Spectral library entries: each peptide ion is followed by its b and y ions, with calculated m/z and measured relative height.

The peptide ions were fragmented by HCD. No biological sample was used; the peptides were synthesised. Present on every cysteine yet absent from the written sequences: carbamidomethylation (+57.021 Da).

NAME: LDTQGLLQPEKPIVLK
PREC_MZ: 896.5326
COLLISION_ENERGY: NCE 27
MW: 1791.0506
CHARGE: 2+
m/z        height     ion
--------------------------------
147.113    0.16       y1
229.118    0.07       b2
260.197    0.27       y2
330.166    0.03       b3
359.265    0.10       y3
458.225    0.05       b4
515.246    0.16       b5
569.402    0.26       y5
628.330    0.25       b6
639.413    0.02       y11^2
660.862    0.01       b12^2
667.924    0.09       y12^2
697.497    0.09       y6
731.953    0.05       y13^2
741.414    0.20       b7
766.938    0.02       b14^2
782.477    0.28       y14^2
826.540    0.03       y7
869.473    0.27       b8
923.592    1.00       y8
1051.651   0.24       y9
1095.568   0.02       b10
1164.735   0.30       y10
1223.663   0.01       b11
1277.819   0.04       y11
1334.841   0.13       y12
1433.800   0.03       b13
1532.868   0.06       b14
1645.952   0.02       b15

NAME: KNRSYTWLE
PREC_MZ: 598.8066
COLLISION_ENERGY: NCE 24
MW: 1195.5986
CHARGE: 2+
m/z        height     ion
--------------------------------
148.060    0.09       y1
261.145    0.18       y2
399.246    0.01       b3
447.224    0.03       y3
468.738    0.25       b7^2
486.278    0.01       b4
525.280    1.00       b8^2
649.342    0.04       b5
750.389    0.05       b6
936.469    0.12       b7
1049.553   0.04       b8
1068.511   0.04       y8

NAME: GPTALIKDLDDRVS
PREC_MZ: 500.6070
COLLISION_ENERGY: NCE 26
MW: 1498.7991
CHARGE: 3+
m/z        height     ion
--------------------------------
106.050    0.05       y1
155.081    0.35       b2
256.129    0.18       b3
327.166    0.06       b4
352.682    0.01       y6^2
361.219    0.04       y3
398.732    0.03       b8^2
440.250    0.05       b5
455.274    0.01       b9^2
474.243    0.22       y8^2
476.246    0.17       y4
530.785    0.39       y9^2
553.334    0.02       b6
587.327    0.62       y10^2
591.273    0.21       y5
622.846    0.84       y11^2
673.370    1.00       y12^2
697.886    0.02       b13^2
704.357    0.06       y6
796.456    0.03       b8
819.384    0.15       y7
947.479    0.06       y8
1060.563   0.01       y9

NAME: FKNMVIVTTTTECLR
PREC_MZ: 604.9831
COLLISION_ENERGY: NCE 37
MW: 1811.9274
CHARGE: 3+
m/z        height     ion
--------------------------------
175.119    0.36       y1
276.171    0.15       b2
288.203    0.07       y2
390.214    0.05       b3
448.234    0.45       y3
521.254    0.16       b4
577.276    0.54       y4
620.323    0.40       b5
678.324    1.00       y5
733.407    0.46       b6
763.373    0.04       b13^2
779.372    0.94       y6
832.475    0.07       b7
880.419    0.67       y7
981.467    0.69       y8
1080.535   0.16       y9

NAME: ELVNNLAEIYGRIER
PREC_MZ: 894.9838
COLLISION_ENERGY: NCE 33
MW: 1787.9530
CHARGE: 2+
m/z        height     ion
--------------------------------
175.119    1.00       y1
243.134    0.66       b2
304.162    0.11       y2
342.202    0.08       b3
417.246    0.16       y3
453.761    0.13       y7^2
456.245    0.07       b4
553.801    0.08       y9^2
570.288    0.14       b5
573.347    0.02       y4
610.343    0.15       y10^2
630.368    0.08       y5
667.365    0.20       y11^2
683.372    0.12       b6
724.386    0.39       y12^2
754.409    0.02       b7
773.920    0.42       y13^2
793.432    0.13       y6
830.462    0.68       y14^2
883.452    0.08       b8
906.516    0.30       y7
1035.558   0.10       y8
1106.595   0.29       y9
1219.679   0.09       y10
1333.722   0.06       y11
1372.722   0.06       b12
1447.765   0.08       y12
1485.806   0.03       b13
1614.849   0.26       b14

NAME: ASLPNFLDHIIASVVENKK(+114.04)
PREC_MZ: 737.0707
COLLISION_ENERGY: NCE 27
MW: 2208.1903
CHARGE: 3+
m/z        height     ion
--------------------------------
131.081    0.02       y1^2
159.076    0.05       b2
261.156    0.04       y1
272.160    0.02       b3
366.206    0.04       y5^2
389.251    0.03       y2
415.740    0.01       y6^2
459.256    0.02       y7^2
494.775    0.02       y8^2
498.251    0.01       b9^2
503.294    0.09       y3
554.793    0.08       b10^2
611.335    0.04       b11^2
632.336    0.20       y4
646.854    0.03       b12^2
676.388    0.01       y11^2
690.370    0.03       b13^2
731.405    0.44       y5
733.902    0.02       y12^2
739.904    0.02       b14^2
790.444    0.03       y13^2
830.473    0.07       y6
863.978    0.05       y14^2
917.505    0.15       y7
920.999    0.07       y15^2
969.526    1.00       y16^2
988.542    0.16       y8
995.495    0.02       b9
1026.068   0.05       y17^2
1069.584   0.02       y18^2
1101.626   0.06       y9
1108.579   0.06       b10
1221.663   0.03       b11
1292.700   0.03       b12
1351.769   0.01       y11
1379.732   0.02       b13

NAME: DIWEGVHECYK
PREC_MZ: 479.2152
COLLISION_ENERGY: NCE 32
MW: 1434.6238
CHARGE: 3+
m/z        height     ion
--------------------------------
147.113    0.32       y1
229.118    0.26       b2
310.176    0.13       y2
368.658    0.39       y5^2
418.192    0.03       y6^2
446.703    0.45       y7^2
470.207    0.32       y3
511.224    0.42       y8^2
599.249    0.35       y4
601.262    0.02       b5
604.264    0.85       y9^2
736.308    0.64       y5
835.377    0.08       y6
892.398    1.00       y7
1021.441   0.37       y8

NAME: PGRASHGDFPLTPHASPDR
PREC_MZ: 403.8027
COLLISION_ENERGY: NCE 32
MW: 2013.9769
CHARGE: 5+
m/z        height     ion
--------------------------------
175.119    0.15       y1
202.775    0.02       b6^3
260.125    0.13       b8^3
303.659    0.09       b6^2
311.183    0.01       b3
332.170    0.13       b7^2
341.667    0.38       y6^2
364.193    0.02       y10^3
387.199    0.07       y3
389.683    1.00       b8^2
390.193    0.61       y7^2
440.717    0.06       y8^2
463.217    0.31       b9^2
469.252    0.03       b5
474.231    0.17       y4
497.259    0.01       y9^2
511.744    0.04       b10^2
545.268    0.35       y5
545.786    0.02       y10^2
606.311    0.03       b6
682.327    0.12       y6
778.359    0.06       b8
779.379    0.14       y7
880.427    0.02       y8